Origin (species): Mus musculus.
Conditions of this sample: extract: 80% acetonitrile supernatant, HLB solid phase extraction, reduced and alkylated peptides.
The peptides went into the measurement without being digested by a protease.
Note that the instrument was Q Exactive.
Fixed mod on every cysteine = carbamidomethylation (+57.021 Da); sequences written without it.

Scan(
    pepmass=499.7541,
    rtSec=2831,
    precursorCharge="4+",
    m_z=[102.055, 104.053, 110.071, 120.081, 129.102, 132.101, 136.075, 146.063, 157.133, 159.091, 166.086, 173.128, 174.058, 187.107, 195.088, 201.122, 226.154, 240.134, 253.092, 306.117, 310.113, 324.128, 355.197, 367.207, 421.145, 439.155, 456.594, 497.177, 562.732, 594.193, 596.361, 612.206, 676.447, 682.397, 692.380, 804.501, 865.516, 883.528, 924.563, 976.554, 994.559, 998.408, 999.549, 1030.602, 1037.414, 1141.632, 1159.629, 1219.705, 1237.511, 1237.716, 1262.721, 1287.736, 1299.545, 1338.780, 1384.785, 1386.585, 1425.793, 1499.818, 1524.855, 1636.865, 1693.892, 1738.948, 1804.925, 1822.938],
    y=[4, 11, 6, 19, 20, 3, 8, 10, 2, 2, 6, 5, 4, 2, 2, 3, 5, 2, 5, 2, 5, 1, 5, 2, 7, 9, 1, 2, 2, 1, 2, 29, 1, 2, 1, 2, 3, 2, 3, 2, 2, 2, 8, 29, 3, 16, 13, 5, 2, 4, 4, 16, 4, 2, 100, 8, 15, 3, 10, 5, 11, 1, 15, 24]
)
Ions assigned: y1 +F 166.09, y5 676.45, y5^3 226.15, y6 +Q 804.50, y8 +PE 1030.60, y10 +KE 1287.74, y11 +P 1384.79, y12 +D 1499.82, y13 +H 1636.87, y14 +G 1693.89, y15 +E 1822.94, b1 +[+42.0106]-M 174.06, b4 +EGH 497.18, b5 +D 612.21, y9-H2O 1141.63, y15-H2O 1804.93, b5-H2O 594.19, a1 146.06, internal-GH 195.09, internal-HD 253.09, internal-EGH-H2O 306.12, internal-GHD 310.11, internal-EGH 324.13, internal-PKE 355.20, internal-EGHD 439.16, E immonium 102.06, M immonium 104.05, H immonium 110.07, F immonium 120.08
Match: [+42.0106]-MEGHDPKEPEQLRKLF
Confidence in the match: 0.99
Other contenders: none found
PTMs: acetylation on the N-terminus
Monoisotopic mass: 1994.9884 Da
Precursor error: -0.6 ppm
Bond coverage: 10 of 15
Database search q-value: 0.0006
Protein: Heterogeneous nuclear ribonucleoprotein A3 (Gm6793, B2RXM2)
Location: 1-16